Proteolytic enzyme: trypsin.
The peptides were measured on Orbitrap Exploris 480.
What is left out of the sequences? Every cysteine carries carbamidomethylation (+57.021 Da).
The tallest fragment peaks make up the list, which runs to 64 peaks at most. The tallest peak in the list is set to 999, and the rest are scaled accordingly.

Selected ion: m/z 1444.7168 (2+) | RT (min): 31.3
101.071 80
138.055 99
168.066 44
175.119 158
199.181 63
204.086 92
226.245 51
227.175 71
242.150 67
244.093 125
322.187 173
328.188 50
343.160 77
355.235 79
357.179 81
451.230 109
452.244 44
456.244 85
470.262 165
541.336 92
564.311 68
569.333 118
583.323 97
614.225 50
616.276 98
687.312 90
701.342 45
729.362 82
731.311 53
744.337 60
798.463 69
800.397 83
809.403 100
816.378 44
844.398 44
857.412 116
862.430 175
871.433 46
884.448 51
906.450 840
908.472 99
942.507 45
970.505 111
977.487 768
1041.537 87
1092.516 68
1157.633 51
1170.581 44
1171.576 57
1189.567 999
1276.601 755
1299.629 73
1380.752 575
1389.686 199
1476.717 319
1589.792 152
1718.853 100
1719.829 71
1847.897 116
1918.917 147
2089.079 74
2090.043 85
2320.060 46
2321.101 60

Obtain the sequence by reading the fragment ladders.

Precursor m/z 1444.7168 at 2+ works out to 2887.419 Da neutral mass.

The y-ion series, read from the C-terminus, with a start of 19.018 (water plus a proton):
y1 175.119: +156.101 = R
y2 322.187: +147.068 = F
y3 451.230: +129.043 = E
y4 564.311: +113.081 = L/I
y? 809.403: +245.092 = a gap that fits M + N (order open)
y? 906.450: +97.047 = P
y? 977.487: +71.037 = A
y? 1092.516: +115.029 = D
y? 1189.567: +97.051 = P
y? 1276.601: +87.034 = S
y? 1389.686: +113.085 = L/I
y? 1476.717: +87.031 = S
y? 1589.792: +113.075 = L/I
y? 1718.853: +129.061 = E
y? 1847.897: +129.044 = E
y? 1918.917: +71.020 = A
Subtracting the last y ion from MH+: 969.51 = a gap of unknown composition

b series | from N-terminus | start H+ (1.007):
b2 227.175: +226.168 = maybe L/I + L/I
b3 355.235: +128.060 = Q
b4 470.262: +115.027 = D
b5 569.333: +99.071 = V
b6 729.362: +160.029 = C(+57.02)
b7 800.397: +71.035 = A
b8 857.412: +57.015 = G
b9 970.505: +113.093 = L/I
b10 1041.537: +71.032 = A
b11 1170.581: +129.044 = E
b12 1299.629: +129.048 = E

These steps get as far as (226.168 Da)QDVCAGLAEELSLSPDAP(245.092 Da)LEFR, leaving the gaps open. I and L are not distinguished.

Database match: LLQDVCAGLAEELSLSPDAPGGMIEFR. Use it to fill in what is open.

LL accounts for the 226.168 gap (calc. 226.168).
GGM accounts for the 245.092 gap (calc. 245.083).
Its calculated mass is 2887.410 Da, and the precursor gives 2887.419.

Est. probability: 0.99
Peaks accounted for: 101.071: immonium Q, 175.119: y1, 199.181: a2, 227.175: b2, 242.150: int LQ, 244.093: int QD, 322.187: y2, 343.160: int QDV, 355.235: b3, 357.179: int LQD, 451.230: y3, 456.244: int LQDV, 470.262: b4, 541.336: a5, 564.311: y4, 569.333: b5, 729.362: b6, 800.397: b7, 809.403: y7, 857.412: b8, 906.450: y8, 942.507: a9, 970.505: b9, 977.487: y9, 1041.537: b10, 1092.516: y10, 1170.581: b11, 1171.576: b11 iso1, 1189.567: y11, 1276.601: y12, 1299.629: b12, 1389.686: y13, 1476.717: y14, 1589.792: y15, 1718.853: y16, 1847.897: y17, 1918.917: y18